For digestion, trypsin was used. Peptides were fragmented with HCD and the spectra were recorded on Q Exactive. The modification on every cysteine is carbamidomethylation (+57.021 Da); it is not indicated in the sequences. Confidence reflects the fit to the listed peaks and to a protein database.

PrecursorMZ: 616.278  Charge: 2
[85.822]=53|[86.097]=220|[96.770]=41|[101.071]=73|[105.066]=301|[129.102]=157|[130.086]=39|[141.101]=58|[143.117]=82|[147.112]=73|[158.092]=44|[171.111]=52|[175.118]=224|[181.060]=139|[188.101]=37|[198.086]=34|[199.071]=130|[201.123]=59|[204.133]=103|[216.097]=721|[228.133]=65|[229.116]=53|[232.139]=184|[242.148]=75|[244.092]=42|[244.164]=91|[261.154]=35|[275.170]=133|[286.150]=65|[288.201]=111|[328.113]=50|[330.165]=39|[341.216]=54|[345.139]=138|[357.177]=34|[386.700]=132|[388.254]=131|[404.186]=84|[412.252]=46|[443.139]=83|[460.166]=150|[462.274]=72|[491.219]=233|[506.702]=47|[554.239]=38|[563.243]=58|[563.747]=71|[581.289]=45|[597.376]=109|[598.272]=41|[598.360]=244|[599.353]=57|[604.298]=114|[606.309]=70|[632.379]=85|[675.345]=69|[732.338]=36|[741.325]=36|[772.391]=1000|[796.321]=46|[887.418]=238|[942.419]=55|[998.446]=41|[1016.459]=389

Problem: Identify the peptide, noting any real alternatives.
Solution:
- SQEDPALSGDGR (confident)

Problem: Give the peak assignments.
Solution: 86.097: L/I immonium, 101.071: Q immonium, 158.092: y1-NH3, 175.118: y1, 188.101: a2, 198.086: b2-H2O, 199.071: b2-NH3, 201.123: int. LS, 216.097: b2, 232.139: y2, 328.113: b3-NH3, 345.139: b3, 386.700: y8^2+, 404.186: y4, 443.139: b4-NH3, 460.166: b4, 491.219: y5, 604.298: y6, 675.345: y7, 772.391: y8, 887.418: y9, 998.446: y10-H2O, 1016.459: y10

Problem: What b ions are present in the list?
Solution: b2, b3 and b4.

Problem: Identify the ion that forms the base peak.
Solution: For m/z 772.391, the assignment is y8: the last 8 residues (PALSGDGR), charge 1+.

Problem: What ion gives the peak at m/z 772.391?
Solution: The peak at m/z 772.391 comes from y8, that is, the last 8 residues (PALSGDGR), charge 1+.

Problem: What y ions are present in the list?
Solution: y1, y2, y4, y5, y6, y7, y8, y9 and y10.